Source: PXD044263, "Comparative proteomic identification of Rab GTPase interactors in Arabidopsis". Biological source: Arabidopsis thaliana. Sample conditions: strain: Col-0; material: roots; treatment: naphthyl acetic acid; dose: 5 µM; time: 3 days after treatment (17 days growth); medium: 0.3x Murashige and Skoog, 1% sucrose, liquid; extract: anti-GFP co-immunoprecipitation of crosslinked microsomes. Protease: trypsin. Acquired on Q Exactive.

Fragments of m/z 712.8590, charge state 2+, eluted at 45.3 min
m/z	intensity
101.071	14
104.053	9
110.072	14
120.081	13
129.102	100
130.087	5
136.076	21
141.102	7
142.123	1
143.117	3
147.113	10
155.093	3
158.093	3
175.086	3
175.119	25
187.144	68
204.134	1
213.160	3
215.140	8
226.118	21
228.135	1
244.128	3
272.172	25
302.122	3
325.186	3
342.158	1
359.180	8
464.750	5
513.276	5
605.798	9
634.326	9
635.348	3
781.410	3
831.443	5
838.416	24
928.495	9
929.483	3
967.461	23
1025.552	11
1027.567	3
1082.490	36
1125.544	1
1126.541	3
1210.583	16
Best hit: TIKDEGFGSLW[+15.9949]R - 0.70 / other - 0.30
Assignments:
187.14,a2
1082.49,y9
175.12,y1
838.42,y7
967.46,y8
1210.58,y10
120.08,imm. F
605.80,y10^2+
634.33,y5
359.18,y2-18
215.14,b2
244.13,int. KD
158.09,y1-17
781.41,y6